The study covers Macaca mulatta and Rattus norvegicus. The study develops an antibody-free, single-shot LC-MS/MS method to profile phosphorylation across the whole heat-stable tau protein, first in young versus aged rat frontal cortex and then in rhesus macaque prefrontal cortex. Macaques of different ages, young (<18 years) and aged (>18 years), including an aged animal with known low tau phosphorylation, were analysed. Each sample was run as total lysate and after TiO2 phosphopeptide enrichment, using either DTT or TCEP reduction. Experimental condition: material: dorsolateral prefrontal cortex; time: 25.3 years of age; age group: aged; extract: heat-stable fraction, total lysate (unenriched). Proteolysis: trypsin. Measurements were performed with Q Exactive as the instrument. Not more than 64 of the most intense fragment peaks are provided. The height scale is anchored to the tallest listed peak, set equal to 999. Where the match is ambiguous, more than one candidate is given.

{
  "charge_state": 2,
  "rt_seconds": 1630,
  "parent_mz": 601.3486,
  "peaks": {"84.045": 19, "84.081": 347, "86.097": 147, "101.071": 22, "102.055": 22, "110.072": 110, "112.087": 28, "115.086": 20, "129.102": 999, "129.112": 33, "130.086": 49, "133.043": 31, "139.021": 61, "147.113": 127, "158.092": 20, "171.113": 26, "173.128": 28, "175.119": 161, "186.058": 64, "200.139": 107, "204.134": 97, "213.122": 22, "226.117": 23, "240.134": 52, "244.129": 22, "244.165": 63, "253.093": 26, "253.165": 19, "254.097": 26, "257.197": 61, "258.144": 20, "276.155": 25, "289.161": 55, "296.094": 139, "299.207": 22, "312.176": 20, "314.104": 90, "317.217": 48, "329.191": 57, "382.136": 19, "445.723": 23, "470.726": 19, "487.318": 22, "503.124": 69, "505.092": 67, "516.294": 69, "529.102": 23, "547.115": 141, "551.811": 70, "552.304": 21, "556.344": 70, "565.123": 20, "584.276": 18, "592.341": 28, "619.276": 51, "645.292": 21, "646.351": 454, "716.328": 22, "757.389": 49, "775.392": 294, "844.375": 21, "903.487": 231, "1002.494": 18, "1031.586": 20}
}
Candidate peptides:
* VAKKEPSTVSR (confident)
PTMs: none | Elemental formula: C51H92N16O17 | Theoretical neutral mass: 1200.6826 Da | Error: +0.0 ppm | Share of listed intensity explained: 38% | Residues whose order the peaks leave open: P6-S10
Matched peaks: 646.351: y6; 84.081: K-NH3 immonium; 775.392: y7; 903.487: y8; 175.119: y1; 556.344: b5; 551.811: y10++; 516.294: y9++; 757.389: y7-H2O; 129.112: R immonium; 592.341: prec-H2O++; 112.087: R-NH3 immonium; 171.113: b2; 102.055: E immonium; 299.207: b3; 1031.586: y9; 158.092: y1-NH3; 84.045: E-H2O immonium